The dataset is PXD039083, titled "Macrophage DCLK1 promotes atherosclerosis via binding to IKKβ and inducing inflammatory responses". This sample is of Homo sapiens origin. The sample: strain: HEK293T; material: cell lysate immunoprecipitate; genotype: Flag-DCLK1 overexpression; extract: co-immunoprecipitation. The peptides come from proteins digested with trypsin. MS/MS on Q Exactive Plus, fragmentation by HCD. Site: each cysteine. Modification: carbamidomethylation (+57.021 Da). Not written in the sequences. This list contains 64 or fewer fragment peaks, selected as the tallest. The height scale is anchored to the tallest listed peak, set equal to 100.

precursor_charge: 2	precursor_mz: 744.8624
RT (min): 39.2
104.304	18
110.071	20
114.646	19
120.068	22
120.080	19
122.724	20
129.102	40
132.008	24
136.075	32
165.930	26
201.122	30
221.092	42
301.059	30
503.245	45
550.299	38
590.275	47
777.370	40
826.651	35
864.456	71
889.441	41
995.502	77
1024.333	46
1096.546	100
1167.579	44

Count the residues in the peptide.
It has 13 residues.

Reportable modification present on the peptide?
None.

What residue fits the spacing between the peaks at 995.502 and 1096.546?
For a gap of 101.044, the match is threonine (T), with residue mass 101.048.

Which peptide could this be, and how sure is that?
YGTATMTNVFLDR (very high)

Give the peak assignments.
{"Imm-F": 120.080, "Imm-Y": 136.075, "b2": 221.092, "y4": 550.299, "y7": 864.456, "y8": 995.502, "y9": 1096.546, "y10": 1167.579}

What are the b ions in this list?
b2.

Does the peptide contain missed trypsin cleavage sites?
Missed sites: 0.

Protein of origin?
Serine/threonine-protein phosphatase 2A regulatory subunit B'' subunit gamma (PPP2R3C, Q969Q6), residues 301 to 313.